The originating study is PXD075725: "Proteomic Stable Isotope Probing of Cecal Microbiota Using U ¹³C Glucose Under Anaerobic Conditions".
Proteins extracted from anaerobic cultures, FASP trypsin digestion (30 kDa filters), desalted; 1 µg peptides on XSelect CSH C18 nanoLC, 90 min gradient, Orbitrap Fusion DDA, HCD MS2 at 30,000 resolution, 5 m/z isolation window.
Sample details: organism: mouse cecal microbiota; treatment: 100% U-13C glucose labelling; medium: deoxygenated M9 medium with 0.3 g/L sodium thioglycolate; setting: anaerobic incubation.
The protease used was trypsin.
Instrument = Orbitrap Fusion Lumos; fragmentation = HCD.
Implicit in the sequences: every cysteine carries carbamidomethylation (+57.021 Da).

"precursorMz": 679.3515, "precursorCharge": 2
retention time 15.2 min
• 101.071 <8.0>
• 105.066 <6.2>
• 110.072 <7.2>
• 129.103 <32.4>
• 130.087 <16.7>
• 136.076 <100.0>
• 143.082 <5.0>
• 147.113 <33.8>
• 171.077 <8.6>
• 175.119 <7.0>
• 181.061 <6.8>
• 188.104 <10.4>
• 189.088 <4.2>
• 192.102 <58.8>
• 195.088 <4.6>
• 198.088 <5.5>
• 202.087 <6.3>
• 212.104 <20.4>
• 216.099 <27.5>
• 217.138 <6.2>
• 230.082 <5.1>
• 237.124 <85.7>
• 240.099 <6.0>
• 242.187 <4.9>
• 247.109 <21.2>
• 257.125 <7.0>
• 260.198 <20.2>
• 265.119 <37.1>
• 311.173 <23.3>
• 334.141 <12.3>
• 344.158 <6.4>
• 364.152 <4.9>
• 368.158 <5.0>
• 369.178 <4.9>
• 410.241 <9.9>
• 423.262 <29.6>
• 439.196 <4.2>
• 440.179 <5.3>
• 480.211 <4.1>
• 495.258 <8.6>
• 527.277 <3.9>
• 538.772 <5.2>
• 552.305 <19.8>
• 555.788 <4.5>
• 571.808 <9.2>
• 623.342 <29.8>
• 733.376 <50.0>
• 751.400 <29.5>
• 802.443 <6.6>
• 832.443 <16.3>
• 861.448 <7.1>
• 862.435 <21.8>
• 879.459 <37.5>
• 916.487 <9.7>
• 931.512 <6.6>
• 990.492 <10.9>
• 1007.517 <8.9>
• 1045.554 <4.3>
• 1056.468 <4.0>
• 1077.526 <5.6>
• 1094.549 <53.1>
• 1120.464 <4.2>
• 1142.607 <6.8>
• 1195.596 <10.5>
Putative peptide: NTPNVVPTESTAK
P(correct): 0.99
Modifications: none
Calculated monoisotopic mass: 1356.6885 Da
Explained intensity: 21%
Cleavages seen: 6 of 12
Order not fixed by the main ion series: N1-T2, P7-A12
Fragment ions: 733.38 is y7 | 147.11 is y1 | 129.10 is y1-H2O | 216.10 is b2 | 130.09 is y1-NH3 | 832.44 is y8 | 188.10 is a2 | 571.81 is y11++ | 1142.61 is y11 | 931.51 is y9 | 198.09 is b2-H2O | 1045.55 is y10